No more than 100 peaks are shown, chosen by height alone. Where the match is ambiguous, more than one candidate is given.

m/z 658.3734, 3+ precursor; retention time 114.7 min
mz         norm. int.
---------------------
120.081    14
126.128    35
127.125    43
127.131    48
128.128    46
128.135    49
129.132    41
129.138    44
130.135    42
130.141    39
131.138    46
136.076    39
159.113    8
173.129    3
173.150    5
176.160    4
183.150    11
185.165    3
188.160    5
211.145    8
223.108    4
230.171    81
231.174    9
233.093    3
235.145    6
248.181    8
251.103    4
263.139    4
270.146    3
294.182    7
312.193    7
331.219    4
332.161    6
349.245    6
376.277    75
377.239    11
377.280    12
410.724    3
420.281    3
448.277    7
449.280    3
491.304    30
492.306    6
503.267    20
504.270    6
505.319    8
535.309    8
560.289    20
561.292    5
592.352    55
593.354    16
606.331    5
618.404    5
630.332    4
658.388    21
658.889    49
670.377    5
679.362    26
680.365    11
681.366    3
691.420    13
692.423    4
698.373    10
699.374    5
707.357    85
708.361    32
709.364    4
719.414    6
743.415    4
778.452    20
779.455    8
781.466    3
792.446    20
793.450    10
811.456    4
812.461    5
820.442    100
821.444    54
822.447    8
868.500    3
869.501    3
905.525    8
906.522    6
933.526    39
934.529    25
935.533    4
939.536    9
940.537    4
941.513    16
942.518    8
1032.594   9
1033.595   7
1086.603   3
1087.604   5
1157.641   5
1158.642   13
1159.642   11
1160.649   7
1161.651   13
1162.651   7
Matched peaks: 376.277 is y1 +K[TMT6plex], 491.304 is y2 +D, 592.352 is y3 +T, 691.420 is y4 +V, 778.452 is y5 +S, 941.513 is y6 +Y, 331.219 is b1 +[TMT6plex]-T, 503.267 is b3 +GD, 560.289 is b4 +G, 707.357 is b5 +F, 820.442 is b6 +L, 933.526 is b7 +I, 1032.594 is b8 +V, 679.362 is a5, 792.446 is a6, 905.525 is a7, 223.108 is internal YS-CO, 233.093 is internal YS-H2O, 235.145 is internal VY-CO, 251.103 is internal YS, 263.139 is internal VY, 120.081 is F immonium, 136.076 is Y immonium, 230.171 is intact tag, 126.128 is tag reporter, 127.125 is tag reporter, 127.131 is tag reporter, 128.128 is tag reporter, 128.135 is tag reporter, 129.132 is tag reporter, 129.138 is tag reporter, 130.135 is tag reporter, 130.141 is tag reporter, 131.138 is tag reporter, 231.174 is intact tag 13C, 377.280 is y1 13C, 492.306 is y2 13C, 504.270 is b3 13C, 561.292 is b4 13C, 593.354 is y3 13C, 680.365 is a5 13C, 681.366 is a5 13C2, 692.423 is y4 13C, 708.361 is b5 13C, 709.364 is b5 13C2, 779.455 is y5 13C, 793.450 is a6 13C, 821.444 is b6 13C, 822.447 is b6 13C2, 906.522 is a7 13C, 934.529 is b7 13C, 935.533 is b7 13C2, 942.518 is y6 13C, 1033.595 is b8 13C
Peptide: [TMT6plex]-TGDGFLIVYSVTDK[TMT6plex]
Assignment confidence: very high, 99%
PTMs: a TMT 6/10/11-plex tag on the N-terminus and a TMT 6/10/11-plex tag on K14
Monoisotopic mass: 1972.0923 Da
Intensity explained: 80%
Cleavages seen: 12 of 13
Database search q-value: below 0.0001
Protein: Ras-related protein M-Ras (Mras, O08989)
Residues: 84-97
Protein's organism: Mus musculus
Observed mass: 1972.098 Da
Probably co-isolated: [TMT6plex]-FASYIEK[TMT6plex], charge 2, m/z 658.39; its peaks: 448.277 is b2, 505.319 is y2, 535.309 is b3, 618.404 is y3, 698.373 is b4, 781.466 is y4, 811.456 is b5, 868.500 is y5, 939.536 is y6

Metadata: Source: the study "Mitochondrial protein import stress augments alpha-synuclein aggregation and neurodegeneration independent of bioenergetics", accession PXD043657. The origin of the sample is Mus musculus. Recorded for this sample: material: spinal cord, Triton X-100 insoluble fraction; extract: 0.5% Triton X-100 insoluble fraction. Enzyme: trypsin. Tandem mass spectra were obtained on Orbitrap Fusion Lumos.